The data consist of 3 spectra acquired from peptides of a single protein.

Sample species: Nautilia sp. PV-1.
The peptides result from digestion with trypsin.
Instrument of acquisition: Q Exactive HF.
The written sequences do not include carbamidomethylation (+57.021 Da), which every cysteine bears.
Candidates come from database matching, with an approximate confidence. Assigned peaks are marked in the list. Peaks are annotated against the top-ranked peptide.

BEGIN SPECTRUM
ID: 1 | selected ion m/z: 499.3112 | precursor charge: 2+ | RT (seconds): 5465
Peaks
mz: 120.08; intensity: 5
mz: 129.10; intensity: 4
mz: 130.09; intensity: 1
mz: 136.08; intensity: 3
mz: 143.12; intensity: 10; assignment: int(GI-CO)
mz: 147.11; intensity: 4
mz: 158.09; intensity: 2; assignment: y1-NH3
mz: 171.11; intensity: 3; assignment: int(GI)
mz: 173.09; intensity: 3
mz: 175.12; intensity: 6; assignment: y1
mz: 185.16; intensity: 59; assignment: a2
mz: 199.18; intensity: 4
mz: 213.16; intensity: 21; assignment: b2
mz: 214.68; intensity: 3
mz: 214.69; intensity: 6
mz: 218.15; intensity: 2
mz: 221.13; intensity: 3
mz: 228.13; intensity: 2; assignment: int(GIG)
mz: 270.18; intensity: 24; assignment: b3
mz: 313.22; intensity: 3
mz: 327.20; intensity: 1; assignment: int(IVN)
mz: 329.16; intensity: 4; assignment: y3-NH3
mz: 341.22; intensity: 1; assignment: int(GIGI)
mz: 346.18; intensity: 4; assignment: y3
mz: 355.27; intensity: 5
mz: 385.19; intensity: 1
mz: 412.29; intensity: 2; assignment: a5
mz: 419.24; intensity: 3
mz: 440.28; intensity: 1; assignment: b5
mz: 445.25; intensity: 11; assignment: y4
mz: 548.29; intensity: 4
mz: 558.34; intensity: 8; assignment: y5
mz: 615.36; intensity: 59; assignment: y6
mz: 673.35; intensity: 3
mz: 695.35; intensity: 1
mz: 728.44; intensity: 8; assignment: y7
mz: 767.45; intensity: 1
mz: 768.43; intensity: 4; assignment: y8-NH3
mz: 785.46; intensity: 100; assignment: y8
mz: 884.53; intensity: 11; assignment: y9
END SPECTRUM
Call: IVGIGIVNGR
Chance of being right: 99%

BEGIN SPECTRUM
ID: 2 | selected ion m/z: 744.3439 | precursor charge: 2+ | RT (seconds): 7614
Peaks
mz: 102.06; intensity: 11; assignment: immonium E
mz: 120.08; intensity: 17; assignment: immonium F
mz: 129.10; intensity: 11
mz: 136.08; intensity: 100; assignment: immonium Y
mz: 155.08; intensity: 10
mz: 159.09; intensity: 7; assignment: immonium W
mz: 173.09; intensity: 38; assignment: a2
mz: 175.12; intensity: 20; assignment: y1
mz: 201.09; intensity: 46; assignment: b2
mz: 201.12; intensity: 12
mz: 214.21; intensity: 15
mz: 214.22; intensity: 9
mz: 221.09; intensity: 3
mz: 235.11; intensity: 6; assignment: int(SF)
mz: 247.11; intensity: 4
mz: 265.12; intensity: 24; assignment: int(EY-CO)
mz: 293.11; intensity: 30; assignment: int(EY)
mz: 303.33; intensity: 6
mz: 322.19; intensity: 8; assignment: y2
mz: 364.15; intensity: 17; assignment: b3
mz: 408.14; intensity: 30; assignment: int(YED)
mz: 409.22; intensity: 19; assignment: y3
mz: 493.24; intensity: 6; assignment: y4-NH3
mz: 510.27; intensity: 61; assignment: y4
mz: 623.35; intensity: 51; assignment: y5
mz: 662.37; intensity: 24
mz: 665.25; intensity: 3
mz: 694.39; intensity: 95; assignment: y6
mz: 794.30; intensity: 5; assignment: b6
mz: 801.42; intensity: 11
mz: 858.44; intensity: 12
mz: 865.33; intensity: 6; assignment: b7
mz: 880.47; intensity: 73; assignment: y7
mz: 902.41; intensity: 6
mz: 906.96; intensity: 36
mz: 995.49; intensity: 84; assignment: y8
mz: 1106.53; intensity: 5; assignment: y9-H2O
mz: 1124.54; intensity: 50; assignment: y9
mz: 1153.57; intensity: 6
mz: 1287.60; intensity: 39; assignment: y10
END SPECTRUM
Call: AEYEDWAITSFR
Chance of being right: 99%

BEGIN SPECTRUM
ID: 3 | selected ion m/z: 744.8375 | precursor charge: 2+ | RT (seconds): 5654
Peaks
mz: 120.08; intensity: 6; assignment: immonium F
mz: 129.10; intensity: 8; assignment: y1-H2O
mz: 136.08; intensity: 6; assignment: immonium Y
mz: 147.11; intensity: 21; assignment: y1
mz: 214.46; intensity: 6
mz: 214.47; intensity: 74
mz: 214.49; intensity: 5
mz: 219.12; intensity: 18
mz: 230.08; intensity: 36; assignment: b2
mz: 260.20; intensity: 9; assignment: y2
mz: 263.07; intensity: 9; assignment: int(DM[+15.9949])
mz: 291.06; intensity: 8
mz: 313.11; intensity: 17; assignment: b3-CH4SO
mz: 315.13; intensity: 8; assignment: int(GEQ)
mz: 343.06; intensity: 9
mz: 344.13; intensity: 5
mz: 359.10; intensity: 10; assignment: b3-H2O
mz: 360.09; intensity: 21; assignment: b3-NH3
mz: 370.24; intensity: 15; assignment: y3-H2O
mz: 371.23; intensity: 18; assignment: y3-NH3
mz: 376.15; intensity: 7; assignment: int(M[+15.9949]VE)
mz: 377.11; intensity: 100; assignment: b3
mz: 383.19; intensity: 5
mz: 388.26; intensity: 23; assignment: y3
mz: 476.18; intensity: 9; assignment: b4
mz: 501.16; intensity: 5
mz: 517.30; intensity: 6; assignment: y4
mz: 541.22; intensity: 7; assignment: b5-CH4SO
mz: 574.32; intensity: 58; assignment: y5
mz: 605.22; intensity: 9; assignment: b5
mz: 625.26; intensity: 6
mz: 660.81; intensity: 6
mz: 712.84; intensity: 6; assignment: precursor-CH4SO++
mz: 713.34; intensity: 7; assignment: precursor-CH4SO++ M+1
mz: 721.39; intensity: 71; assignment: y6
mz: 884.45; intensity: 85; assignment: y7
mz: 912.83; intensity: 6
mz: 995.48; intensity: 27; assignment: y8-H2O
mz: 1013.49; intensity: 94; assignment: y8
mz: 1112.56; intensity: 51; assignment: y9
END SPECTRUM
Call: NDM[+15.9949]VEYFGEQLK
Chance of being right: 99%

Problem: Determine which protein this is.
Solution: 5-methyltetrahydropteroyltriglutamate--homocysteine methyltransferase (metE, B9L8D5, Nautilia profundicola).

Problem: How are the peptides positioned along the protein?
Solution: IVGIGIVNGR (273-282), NDMVEYFGEQLK (484-495), AEYEDWAITSFR (611-622).

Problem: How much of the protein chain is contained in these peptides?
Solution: In residues: 34 of 751, or 5%.